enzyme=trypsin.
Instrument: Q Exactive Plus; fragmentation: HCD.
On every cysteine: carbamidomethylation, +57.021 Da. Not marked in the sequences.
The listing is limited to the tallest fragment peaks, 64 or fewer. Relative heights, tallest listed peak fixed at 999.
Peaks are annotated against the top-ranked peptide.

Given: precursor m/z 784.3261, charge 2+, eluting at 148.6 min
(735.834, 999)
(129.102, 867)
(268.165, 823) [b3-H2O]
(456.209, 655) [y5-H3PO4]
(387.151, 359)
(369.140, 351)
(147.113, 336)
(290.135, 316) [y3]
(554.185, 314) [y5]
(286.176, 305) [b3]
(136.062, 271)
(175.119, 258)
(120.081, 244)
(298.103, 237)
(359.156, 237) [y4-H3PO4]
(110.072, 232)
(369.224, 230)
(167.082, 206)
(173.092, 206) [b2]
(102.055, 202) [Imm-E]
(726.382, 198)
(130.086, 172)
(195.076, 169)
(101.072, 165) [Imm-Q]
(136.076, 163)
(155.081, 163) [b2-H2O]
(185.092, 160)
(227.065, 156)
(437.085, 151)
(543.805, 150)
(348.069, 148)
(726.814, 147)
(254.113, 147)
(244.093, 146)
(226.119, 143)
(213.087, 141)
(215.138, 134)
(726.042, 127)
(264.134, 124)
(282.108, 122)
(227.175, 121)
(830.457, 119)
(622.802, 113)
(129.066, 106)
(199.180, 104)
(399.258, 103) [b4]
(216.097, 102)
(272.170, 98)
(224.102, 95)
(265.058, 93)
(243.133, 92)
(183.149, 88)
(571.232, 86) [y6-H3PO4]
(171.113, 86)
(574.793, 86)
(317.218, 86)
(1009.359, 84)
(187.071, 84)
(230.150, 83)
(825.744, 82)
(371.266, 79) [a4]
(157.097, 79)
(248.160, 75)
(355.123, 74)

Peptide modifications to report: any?
Yes, the peptide bears phosphorylation on S11.

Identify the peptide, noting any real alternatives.
ATLLEDQQDPS[Phospho]PSS (fairly high, 85%) or ATLLEDQQDPSPSS[Phospho] (very low, 5%)

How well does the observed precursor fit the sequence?
The theoretical value, m/z 784.3298, yields a relative error of -4.7 ppm.

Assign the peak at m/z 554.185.
What appears at m/z 554.185 is y5, namely the last 5 residues (PSPSS), charge 1+.

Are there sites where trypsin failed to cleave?
Missed sites: 0.